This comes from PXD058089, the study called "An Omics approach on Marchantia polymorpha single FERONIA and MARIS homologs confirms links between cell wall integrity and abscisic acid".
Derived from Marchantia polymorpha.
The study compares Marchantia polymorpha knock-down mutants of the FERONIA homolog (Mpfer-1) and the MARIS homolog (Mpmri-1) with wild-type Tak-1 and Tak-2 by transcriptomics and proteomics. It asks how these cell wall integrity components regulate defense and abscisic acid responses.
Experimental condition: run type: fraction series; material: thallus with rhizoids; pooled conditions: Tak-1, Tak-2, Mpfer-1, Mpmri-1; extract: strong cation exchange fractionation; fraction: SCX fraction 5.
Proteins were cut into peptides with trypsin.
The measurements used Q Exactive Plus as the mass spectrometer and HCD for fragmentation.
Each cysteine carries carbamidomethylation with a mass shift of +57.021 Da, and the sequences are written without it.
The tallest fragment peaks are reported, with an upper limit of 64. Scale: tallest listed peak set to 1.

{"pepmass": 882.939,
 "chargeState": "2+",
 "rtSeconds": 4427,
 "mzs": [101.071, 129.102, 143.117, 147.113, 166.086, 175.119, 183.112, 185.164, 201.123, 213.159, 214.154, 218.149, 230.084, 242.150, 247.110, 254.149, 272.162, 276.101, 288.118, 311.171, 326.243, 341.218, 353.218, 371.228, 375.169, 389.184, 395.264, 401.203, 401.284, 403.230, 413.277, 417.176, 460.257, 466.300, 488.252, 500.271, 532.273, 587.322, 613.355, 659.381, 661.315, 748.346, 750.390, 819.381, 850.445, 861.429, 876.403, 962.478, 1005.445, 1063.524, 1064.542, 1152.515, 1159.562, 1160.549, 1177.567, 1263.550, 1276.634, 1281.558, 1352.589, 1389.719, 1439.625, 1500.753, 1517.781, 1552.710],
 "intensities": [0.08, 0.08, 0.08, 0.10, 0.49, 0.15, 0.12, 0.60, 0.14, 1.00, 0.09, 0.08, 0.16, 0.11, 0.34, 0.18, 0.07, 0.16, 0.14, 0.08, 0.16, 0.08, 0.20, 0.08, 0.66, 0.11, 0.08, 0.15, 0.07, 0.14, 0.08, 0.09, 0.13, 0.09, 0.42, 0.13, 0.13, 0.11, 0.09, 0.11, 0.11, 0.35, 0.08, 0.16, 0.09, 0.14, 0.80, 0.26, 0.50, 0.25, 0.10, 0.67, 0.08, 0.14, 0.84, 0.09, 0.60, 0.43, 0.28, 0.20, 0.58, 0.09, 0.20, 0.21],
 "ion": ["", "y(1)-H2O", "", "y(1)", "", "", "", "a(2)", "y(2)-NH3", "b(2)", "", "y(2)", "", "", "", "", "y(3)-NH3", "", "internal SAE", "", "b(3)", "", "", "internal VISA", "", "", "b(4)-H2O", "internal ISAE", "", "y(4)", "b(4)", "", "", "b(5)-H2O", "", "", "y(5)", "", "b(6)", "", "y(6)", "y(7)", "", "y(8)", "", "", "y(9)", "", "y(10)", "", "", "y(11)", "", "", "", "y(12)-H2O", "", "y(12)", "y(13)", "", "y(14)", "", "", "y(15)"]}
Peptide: LVISAEFEGASEENAAK, probability 99%
Calculated mass: 1763.8578 Da
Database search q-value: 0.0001
Species: Marchantia polymorpha
Observed mass: 1763.863 Da